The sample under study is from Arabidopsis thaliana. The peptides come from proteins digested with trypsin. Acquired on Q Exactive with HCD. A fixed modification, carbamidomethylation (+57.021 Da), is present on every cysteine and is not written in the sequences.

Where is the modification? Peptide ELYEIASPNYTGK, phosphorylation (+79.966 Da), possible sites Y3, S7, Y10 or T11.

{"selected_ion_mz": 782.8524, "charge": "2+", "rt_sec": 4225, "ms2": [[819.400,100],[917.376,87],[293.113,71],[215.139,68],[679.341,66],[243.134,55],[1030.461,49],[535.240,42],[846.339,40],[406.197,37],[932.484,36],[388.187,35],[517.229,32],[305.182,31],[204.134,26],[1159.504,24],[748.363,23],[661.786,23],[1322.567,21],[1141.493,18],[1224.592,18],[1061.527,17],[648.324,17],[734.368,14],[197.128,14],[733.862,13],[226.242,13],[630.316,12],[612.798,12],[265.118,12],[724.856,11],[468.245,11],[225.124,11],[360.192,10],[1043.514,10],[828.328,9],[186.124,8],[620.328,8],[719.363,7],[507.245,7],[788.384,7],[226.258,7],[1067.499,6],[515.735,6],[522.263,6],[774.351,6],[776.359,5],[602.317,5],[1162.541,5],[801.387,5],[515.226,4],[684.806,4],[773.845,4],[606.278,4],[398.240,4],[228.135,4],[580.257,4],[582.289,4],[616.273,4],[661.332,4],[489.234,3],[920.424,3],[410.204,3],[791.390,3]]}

So it is S7: ELYEIAS[+79.9663]PNYTGK. A fit to y4+ at 468.245, y5+ at 582.289 and y6+ at 679.341 is obtained with S7 and not with Y10. Supporting ion data: b4+ at 535.240, y8+ at 917.376 and y9+ at 1030.461. Fit: S7, not Y3. The ion evidence from y3+ at 305.182, y4+ at 468.245 and y6+ at 679.341 matches a modified S7 and not a modification on T11.

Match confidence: 0.99
Ion assignments: y2-H2O+ at 186.124, y2+ at 204.134, a2+ at 215.139, b2-H2O+ at 225.124, b2+ at 243.134, internal-YT at 265.118, internal-YE at 293.113, y3+ at 305.182, b3-H2O+ at 388.187, b3+ at 406.197, y8-H3PO4++ at 410.204, y4+ at 468.245, a4+ at 507.245, y9++ at 515.735, b4-H2O+ at 517.229, b4+ at 535.240, y10++ at 580.257, y5+ at 582.289, y11-H3PO4++ at 612.798, a5+ at 620.328, b5-H2O+ at 630.316, b5+ at 648.324, y6-H2O+ at 661.332, y11++ at 661.786, y6+ at 679.341, b6+ at 719.363, parent-H3PO4++ at 733.862, y7-H3PO4+ at 748.363, parent-H2O++ at 773.845, parent-H2O++ 13C at 774.351, b7-H3PO4+ at 788.384, y8-H3PO4+ at 819.400, y7-H2O+ at 828.328, y7+ at 846.339, y8+ at 917.376, y9-H3PO4+ at 932.484, y9+ at 1030.461, y10-H3PO4+ at 1061.527, y10-H2O+ at 1141.493, y10+ at 1159.504, b10-H3PO4+ at 1162.541, y11-H3PO4+ at 1224.592, y11+ at 1322.567
Probable co-eluting peptide: AVVQVFEGTSGIDNK [z=2] - b4+ at 398.240, y7+ at 734.368, y8+ at 791.390, y10+ at 1067.499